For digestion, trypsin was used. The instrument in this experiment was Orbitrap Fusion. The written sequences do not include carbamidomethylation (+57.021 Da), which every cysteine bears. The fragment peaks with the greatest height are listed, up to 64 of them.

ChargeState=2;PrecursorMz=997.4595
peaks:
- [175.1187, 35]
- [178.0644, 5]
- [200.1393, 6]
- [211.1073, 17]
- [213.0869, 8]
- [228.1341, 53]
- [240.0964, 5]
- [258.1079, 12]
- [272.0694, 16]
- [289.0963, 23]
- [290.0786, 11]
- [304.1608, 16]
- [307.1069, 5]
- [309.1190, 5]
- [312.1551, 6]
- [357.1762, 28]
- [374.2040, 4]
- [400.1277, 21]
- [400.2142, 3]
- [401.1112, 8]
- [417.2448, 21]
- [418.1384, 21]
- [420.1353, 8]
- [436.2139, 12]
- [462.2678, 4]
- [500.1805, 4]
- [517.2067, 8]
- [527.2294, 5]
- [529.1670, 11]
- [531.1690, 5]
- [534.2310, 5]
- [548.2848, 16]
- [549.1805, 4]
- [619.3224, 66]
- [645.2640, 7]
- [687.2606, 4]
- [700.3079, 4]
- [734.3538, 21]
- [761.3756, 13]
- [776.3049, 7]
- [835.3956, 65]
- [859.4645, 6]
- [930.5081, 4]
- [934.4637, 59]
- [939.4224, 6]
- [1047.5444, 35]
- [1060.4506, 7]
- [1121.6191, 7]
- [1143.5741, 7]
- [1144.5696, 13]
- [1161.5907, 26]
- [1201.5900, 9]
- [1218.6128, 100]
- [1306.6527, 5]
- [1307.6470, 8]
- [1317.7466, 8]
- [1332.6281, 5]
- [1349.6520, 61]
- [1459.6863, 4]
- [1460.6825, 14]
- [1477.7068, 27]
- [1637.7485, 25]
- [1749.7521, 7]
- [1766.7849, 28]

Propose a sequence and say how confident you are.
* VQECQMGNLVTDAMLER, confident, 99%

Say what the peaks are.
175.1187 (y1), 200.1393 (a2), 211.1073 (b2-NH3), 228.1341 (b2), 240.0964 (int QE-H2O), 258.1079 (int QE), 272.0694 (int EC-H2O), 289.0963 (int CQ), 290.0786 (int EC), 304.1608 (y2), 357.1762 (b3), 400.1277 (int QEC-H2O), 400.2142 (y3-NH3), 417.2448 (y3), 418.1384 (int QEC), 420.1353 (int CQM), 500.1805 (b4-NH3), 517.2067 (b4), 548.2848 (y4), 549.1805 (int ECQM), 619.3224 (y5), 645.2640 (b5), 734.3538 (y6), 776.3049 (b6), 835.3956 (y7), 934.4637 (y8), 1047.5444 (y9), 1060.4506 (b9), 1143.5741 (y10-H2O), 1144.5696 (y10-NH3), 1161.5907 (y10), 1201.5900 (y11-NH3), 1218.6128 (y11), 1332.6281 (y12-NH3), 1349.6520 (y12), 1460.6825 (y13-NH3), 1477.7068 (y13), 1637.7485 (y14), 1749.7521 (y15-NH3), 1766.7849 (y15)

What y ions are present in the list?
y1, y2, y3, y4, y5, y6, y7, y8, y9, y10, y11, y12, y13, y14 and y15.

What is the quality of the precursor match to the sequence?
Theoretical m/z = 997.4606, thus error = -1.1 ppm.

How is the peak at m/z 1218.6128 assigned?
mz=1218.6128; ion=y11; description=the last 11 residues (GNLVTDAMLER), charge 1+